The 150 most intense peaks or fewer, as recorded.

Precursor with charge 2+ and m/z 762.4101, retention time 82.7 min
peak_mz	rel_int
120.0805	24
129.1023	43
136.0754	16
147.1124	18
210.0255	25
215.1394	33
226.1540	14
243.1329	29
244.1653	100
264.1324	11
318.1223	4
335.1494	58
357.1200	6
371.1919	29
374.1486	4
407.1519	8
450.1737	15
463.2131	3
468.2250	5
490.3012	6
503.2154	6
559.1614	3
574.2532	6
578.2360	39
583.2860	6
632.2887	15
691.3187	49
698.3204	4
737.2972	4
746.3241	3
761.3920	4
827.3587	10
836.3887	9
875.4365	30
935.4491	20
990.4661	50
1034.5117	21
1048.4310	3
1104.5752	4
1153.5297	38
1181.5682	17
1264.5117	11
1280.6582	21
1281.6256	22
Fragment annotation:
147.1124: y1 +K
244.1653: y2 +P
490.3012: y4 +FV
1104.5752: y10
737.2972: b7
836.3887: b8 +V
935.4491: b9 +V
468.2250: b9++
1034.5117: b10 +V
1181.5682: b11 +F
1280.6582: b12 +V
129.1023: y1-H2O
226.1540: y2-H2O
120.0805: immonium F
136.0754: immonium Y
Peptide call: KAGYSDDVVVFVPK
Estimated confidence: 99%
Modifications: none
Residues whose order the peaks leave open: K1-Y4, S5-D7

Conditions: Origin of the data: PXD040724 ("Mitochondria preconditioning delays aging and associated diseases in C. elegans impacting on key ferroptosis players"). The origin of the sample is Caenorhabditis elegans. Sample details: material: whole worms; extract: tryptic digest of worm lysate. Peptides were produced with trypsin as the protease. Acquisition was done on Q Exactive.